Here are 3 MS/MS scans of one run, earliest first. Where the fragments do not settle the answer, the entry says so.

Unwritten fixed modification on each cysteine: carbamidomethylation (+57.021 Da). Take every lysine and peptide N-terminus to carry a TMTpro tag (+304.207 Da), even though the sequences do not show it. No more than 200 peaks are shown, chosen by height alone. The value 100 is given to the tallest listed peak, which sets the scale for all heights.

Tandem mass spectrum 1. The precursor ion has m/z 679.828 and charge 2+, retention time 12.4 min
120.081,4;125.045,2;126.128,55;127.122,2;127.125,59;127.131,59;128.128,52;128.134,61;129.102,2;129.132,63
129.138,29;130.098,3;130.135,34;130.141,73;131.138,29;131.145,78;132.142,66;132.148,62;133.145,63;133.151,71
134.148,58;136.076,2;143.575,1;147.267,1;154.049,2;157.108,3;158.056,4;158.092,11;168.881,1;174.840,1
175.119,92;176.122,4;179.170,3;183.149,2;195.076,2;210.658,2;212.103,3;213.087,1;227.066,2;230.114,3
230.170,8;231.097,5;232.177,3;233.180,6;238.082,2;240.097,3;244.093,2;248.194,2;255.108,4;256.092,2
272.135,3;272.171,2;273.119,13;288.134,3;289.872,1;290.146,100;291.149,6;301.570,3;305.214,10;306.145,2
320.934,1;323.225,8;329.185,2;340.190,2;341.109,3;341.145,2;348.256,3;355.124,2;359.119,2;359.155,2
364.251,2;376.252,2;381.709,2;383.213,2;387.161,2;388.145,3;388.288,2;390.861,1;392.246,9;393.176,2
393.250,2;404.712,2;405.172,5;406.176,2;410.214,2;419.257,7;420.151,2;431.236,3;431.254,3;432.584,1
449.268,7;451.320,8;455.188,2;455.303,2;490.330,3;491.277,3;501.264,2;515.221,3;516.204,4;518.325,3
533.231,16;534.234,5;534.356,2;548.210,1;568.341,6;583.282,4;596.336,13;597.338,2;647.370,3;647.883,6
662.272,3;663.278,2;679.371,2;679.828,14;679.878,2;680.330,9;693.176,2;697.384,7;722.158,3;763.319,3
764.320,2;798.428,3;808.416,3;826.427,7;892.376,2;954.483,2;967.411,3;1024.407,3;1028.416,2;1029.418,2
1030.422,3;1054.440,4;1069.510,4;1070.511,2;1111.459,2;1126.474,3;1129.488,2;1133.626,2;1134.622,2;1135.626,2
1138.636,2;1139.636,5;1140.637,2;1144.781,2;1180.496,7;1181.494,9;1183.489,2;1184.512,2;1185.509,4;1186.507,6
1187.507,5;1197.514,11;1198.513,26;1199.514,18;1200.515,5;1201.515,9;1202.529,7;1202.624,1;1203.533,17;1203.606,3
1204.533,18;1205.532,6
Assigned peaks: 126.128 = reporter | 127.122 = reporter | 127.125 = reporter | 127.131 = reporter | 128.128 = reporter | 128.134 = reporter | 129.132 = reporter | 129.138 = reporter | 130.135 = reporter | 130.141 = reporter | 131.138 = reporter | 131.145 = reporter | 132.142 = reporter | 132.148 = reporter | 133.145 = reporter | 133.151 = reporter | 134.148 = reporter | 157.108 = y1-H2O | 158.092 = y1-NH3 | 175.119 = y1 | 176.122 = y1 isotope | 244.093 = internal QD | 272.135 = y2-H2O | 273.119 = y2-NH3 | 290.146 = y2 | 291.149 = y2 isotope | 305.214 = tag ion | 359.119 = internal QDD | 364.251 = a1 | 387.161 = y3-H2O | 388.145 = y3-NH3 | 392.246 = b1 | 393.250 = b1 isotope | 405.172 = y3 | 406.176 = y3 isotope | 515.221 = y4-H2O | 516.204 = y4-NH3 | 533.231 = y4 | 534.234 = y4 isotope | 679.828 = precursor^2+ | 680.330 = precursor^2+ isotope | 798.428 = a5 | 808.416 = b5-H2O | 826.427 = b5 | 954.483 = b6 | 967.411 = y8 | 1069.510 = b7 | 1070.511 = b7 isotope
Suggested sequence: SM[Oxidation]SSLQDDR
Posterior probability: 45%
Could also be: anything else (55%)

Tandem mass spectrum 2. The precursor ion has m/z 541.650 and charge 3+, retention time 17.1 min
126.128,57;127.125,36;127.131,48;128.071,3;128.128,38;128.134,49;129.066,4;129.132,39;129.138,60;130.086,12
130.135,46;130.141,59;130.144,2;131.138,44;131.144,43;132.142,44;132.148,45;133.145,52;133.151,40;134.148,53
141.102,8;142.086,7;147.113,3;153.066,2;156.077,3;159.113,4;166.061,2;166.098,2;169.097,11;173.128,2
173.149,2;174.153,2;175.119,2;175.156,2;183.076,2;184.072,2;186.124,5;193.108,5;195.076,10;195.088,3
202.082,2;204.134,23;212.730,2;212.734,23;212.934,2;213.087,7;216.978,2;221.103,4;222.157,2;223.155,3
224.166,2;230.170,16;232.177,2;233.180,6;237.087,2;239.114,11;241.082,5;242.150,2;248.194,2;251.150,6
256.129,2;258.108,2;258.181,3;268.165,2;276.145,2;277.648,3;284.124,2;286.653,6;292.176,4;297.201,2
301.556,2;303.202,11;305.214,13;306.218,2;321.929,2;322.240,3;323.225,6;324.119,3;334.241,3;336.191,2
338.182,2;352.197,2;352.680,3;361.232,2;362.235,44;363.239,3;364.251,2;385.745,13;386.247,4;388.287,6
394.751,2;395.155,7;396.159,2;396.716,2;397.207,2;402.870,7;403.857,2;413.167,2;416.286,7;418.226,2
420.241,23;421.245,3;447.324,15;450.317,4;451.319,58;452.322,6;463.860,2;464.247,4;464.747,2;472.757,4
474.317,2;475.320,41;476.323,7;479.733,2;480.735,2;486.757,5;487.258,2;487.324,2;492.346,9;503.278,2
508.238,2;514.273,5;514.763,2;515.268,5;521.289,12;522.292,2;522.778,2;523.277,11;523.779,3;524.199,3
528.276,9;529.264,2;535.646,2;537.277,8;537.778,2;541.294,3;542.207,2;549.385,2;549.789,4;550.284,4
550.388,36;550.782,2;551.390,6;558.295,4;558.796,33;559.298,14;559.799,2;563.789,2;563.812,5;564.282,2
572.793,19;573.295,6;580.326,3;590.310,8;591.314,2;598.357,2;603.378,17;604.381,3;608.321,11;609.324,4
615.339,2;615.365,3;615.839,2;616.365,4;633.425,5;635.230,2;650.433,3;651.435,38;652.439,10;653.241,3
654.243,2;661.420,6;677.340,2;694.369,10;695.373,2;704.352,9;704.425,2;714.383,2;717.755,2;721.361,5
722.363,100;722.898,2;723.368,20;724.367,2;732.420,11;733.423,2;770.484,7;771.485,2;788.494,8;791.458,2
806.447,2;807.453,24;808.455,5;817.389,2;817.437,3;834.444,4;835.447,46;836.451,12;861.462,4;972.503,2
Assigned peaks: 126.128 = reporter | 127.125 = reporter | 127.131 = reporter | 128.128 = reporter | 128.134 = reporter | 129.132 = reporter | 129.138 = reporter | 130.135 = reporter | 130.141 = reporter | 130.144 = reporter | 131.138 = reporter | 131.144 = reporter | 132.142 = reporter | 132.148 = reporter | 133.145 = reporter | 133.151 = reporter | 134.148 = reporter | 184.072 = internal SN-H2O | 202.082 = internal SN | 221.103 = internal HT-H2O | 223.155 = internal LH-CO | 239.114 = internal HT | 251.150 = internal LH | 305.214 = tag ion | 306.218 = tag ion isotope | 338.182 = internal HTV | 352.197 = internal LHT | 385.745 = y4-H2O^2+ | 386.247 = y4-H2O^2+ isotope | 394.751 = y4^2+ | 420.241 = b1 | 421.245 = b1 isotope | 451.319 = y1 | 452.322 = y1 isotope | 486.757 = b6^2+ | 487.258 = b6^2+ isotope | 503.278 = b2-H2O | 521.289 = b2 | 522.292 = b2 isotope | 528.276 = b7-H2O^2+ | 535.646 = precursor-H2O^3+ | 537.277 = b7^2+ | 537.778 = b7^2+ isotope | 550.388 = y2 | 551.390 = y2 isotope | 580.326 = a3 | 590.310 = b3-H2O | 591.314 = b3-H2O isotope | 608.321 = b3 | 609.324 = b3 isotope | 633.425 = y3-H2O | 651.435 = y3 | 652.439 = y3 isotope | 694.369 = a4 | 695.373 = a4 isotope | 704.352 = b4-H2O | 722.363 = b4 | 723.368 = b4 isotope | 724.367 = b4 2nd isotope | 770.484 = y4-H2O | 771.485 = y4-H2O isotope | 788.494 = y4 | 807.453 = a5 | 808.455 = a5 isotope | 817.437 = b5-H2O | 835.447 = b5 | 836.451 = b5 isotope | 972.503 = b6
Suggested sequence: DTSNLHTVK
Posterior probability: 99%
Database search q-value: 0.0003

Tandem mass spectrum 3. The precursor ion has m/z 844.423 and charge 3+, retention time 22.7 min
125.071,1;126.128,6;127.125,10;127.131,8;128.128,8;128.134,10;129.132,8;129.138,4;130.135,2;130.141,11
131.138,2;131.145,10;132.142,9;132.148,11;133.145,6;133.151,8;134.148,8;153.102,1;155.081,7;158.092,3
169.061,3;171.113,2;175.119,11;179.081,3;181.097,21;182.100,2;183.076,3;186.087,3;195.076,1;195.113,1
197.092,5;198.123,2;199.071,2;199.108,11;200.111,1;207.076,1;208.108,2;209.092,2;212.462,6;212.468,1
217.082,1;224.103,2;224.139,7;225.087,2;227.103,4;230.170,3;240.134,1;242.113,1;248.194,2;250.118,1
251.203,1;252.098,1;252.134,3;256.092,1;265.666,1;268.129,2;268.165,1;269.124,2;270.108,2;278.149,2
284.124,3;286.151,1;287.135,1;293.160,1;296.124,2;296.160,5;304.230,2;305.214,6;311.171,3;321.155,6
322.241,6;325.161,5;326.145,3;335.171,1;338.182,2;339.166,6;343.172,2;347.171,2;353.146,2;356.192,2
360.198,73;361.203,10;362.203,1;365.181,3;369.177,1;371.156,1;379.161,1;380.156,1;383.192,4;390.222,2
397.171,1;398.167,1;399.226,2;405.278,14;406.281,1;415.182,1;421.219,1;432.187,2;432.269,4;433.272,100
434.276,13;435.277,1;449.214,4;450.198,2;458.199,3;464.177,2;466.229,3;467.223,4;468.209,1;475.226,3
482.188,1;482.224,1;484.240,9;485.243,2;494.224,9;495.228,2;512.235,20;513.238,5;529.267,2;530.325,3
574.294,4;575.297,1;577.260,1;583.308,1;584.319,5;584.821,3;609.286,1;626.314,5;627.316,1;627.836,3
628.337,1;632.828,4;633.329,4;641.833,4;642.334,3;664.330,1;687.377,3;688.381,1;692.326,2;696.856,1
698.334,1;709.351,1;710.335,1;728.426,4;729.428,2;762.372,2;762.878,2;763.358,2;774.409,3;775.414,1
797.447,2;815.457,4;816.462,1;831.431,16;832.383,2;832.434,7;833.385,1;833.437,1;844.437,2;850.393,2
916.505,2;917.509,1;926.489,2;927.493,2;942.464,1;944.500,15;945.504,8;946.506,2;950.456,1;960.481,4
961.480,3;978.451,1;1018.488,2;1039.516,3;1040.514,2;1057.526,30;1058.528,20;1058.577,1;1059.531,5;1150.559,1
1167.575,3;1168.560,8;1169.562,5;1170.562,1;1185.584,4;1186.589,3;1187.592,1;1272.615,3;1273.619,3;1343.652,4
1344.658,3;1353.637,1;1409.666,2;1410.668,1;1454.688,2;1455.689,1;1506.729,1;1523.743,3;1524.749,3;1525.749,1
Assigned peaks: 126.128 = reporter | 127.125 = reporter | 127.131 = reporter | 128.128 = reporter | 128.134 = reporter | 129.132 = reporter | 129.138 = reporter | 130.135 = reporter | 130.141 = reporter | 131.138 = reporter | 131.145 = reporter | 132.142 = reporter | 132.148 = reporter | 133.145 = reporter | 133.151 = reporter | 134.148 = reporter | 158.092 = y1-NH3 | 171.113 = internal PT-CO | 175.119 = y1 | 181.097 = internal PT-H2O | 182.100 = internal PT-H2O isotope | 186.087 = internal GQ | 195.113 = internal PP | 199.071 = internal SE-H2O | 199.108 = internal PT | 200.111 = internal PT isotope | 209.092 = internal EP-H2O | 217.082 = internal SE | 227.103 = internal EP | 269.124 = internal ASQ-H2O | 278.149 = internal PPT-H2O | 284.124 = internal PEG | 286.151 = y2-NH3 | 287.135 = internal ASQ | 296.160 = internal PPT | 305.214 = tag ion | 343.172 = y3-NH3 | 360.198 = y3 | 361.203 = y3 isotope | 362.203 = y3 2nd isotope | 371.156 = internal PEGS | 383.192 = internal PPTS | 405.278 = a1 | 406.281 = a1 isotope | 415.182 = internal PTSE | 433.272 = b1 | 434.276 = b1 isotope | 435.277 = b1 2nd isotope | 458.199 = y4-NH3 | 475.226 = y4 | 484.240 = internal PEGSL | 485.243 = internal PEGSL isotope | 512.235 = internal PPTSE | 513.238 = internal PPTSE isotope | 529.267 = y10^2+ | 530.325 = b2 | 574.294 = y5 | 575.297 = y5 isotope | 583.308 = internal PEGSLV | 609.286 = internal PPTSEP | 687.377 = y6 | 688.381 = y6 isotope | 728.426 = b4 | 729.428 = b4 isotope | 774.409 = y7 | 775.414 = y7 isotope | 797.447 = b5-H2O | 815.457 = b5 | 816.462 = b5 isotope | 831.431 = y8 | 832.434 = y8 isotope | 833.437 = y8 2nd isotope | 916.505 = a6 | 917.509 = a6 isotope | 926.489 = b6-H2O | 927.493 = b6-H2O isotope | 942.464 = y9-H2O | 944.500 = b6 | 945.504 = b6 isotope | 946.506 = b6 2nd isotope | 960.481 = y9 | 961.480 = y9 isotope | 1039.516 = y10-H2O | 1040.514 = y10-H2O isotope | 1057.526 = y10 | 1058.528 = y10 isotope | 1059.531 = y10 2nd isotope | 1167.575 = y11-H2O | 1168.560 = y11-NH3 | 1169.562 = y11-NH3 isotope | 1170.562 = y11-NH3 2nd isotope | 1185.584 = y11 | 1186.589 = y11 isotope | 1187.592 = y11 2nd isotope | 1272.615 = y12 | 1273.619 = y12 isotope | 1343.652 = y13 | 1344.658 = y13 isotope | 1523.743 = y15-CH4SO | 1524.749 = y15-CH4SO isotope | 1525.749 = y15-CH4SO 2nd isotope
Suggested sequence: QPPTSEPM[Oxidation]ASQPEGSLVDGQR
Posterior probability: 90%
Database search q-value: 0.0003

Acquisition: Sample organism: Rattus norvegicus. The sample: material: whole brain. Proteolytic enzyme: trypsin. Measured on Orbitrap Fusion (HCD).